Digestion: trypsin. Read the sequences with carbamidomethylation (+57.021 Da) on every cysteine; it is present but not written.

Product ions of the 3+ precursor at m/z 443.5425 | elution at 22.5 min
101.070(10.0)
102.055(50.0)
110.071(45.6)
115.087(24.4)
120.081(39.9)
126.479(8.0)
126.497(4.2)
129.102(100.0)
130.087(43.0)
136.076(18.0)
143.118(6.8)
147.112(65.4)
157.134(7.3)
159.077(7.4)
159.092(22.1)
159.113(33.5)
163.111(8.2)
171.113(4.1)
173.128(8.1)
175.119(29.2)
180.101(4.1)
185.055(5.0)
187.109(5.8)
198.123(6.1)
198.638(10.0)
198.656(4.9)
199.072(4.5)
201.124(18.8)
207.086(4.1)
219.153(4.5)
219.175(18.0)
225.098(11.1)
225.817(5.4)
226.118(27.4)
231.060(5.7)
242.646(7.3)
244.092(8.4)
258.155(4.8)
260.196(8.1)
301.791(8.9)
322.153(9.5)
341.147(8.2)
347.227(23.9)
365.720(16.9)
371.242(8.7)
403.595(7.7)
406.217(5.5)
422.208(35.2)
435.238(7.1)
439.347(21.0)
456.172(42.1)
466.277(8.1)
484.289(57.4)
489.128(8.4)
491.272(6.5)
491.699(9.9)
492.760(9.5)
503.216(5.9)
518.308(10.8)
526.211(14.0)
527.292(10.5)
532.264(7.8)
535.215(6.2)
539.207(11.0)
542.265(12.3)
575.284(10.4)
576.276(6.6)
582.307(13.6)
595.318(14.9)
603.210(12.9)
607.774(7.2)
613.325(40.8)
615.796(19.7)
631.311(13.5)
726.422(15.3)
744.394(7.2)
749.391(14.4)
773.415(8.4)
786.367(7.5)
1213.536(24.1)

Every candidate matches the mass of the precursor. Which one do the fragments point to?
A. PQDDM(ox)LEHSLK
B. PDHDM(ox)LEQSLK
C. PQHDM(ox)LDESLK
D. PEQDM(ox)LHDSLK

PQDDM(ox)LEHSLK, listed as A. Counting the matched b and y ions gives 13 for A, 5 for B, 6 for C and 5 for D.

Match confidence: high, 99%
Peak labels: {"y1": 147.112, "y2": 260.196, "y3": 347.227, "y4": 484.289, "y4²⁺": 242.646, "y5": 613.325, "y6": 726.422, "b2": 226.118, "b3": 341.147, "b4": 456.172, "b5": 603.210, "b8²⁺": 491.699, "b9²⁺": 535.215, "y1-H2O": 129.102, "y1-NH3": 130.087, "y4-H2O": 466.277, "y5-H2O": 595.318, "y10-H2O": 1213.536, "y10-NH3²⁺": 607.774, "b5-CH4SO": 539.207, "b9-H2O²⁺": 526.211, "a2": 198.123, "precursor-CH4SO³⁺": 422.208, "immonium Q": 101.070, "immonium E": 102.055, "immonium H": 110.071}